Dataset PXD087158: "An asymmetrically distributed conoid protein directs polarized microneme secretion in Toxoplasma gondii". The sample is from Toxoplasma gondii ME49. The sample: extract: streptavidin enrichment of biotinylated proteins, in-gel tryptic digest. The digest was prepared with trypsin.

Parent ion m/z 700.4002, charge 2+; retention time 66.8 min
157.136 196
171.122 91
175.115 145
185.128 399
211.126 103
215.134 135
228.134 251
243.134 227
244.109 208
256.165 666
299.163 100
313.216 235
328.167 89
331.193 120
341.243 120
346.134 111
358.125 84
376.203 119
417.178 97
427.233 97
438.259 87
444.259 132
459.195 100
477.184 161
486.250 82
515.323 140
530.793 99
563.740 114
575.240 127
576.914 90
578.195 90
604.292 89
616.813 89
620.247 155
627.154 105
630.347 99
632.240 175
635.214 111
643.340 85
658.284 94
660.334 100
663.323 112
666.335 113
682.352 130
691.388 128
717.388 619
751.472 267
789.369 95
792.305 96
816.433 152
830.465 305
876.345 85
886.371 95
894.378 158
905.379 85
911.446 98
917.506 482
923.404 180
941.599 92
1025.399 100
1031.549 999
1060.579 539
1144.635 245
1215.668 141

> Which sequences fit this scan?
LAALNSLSDALGVR [almost certain, 99%]

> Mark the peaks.
a2: 157.136
b2: 185.128
b3: 256.165
y5: 515.323
y6: 630.347
precursor-H2O++: 691.388
y7: 717.388
y8: 830.465
y9: 917.506
y10: 1031.549
y11: 1144.635
y12: 1215.668

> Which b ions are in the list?
b2 and b3.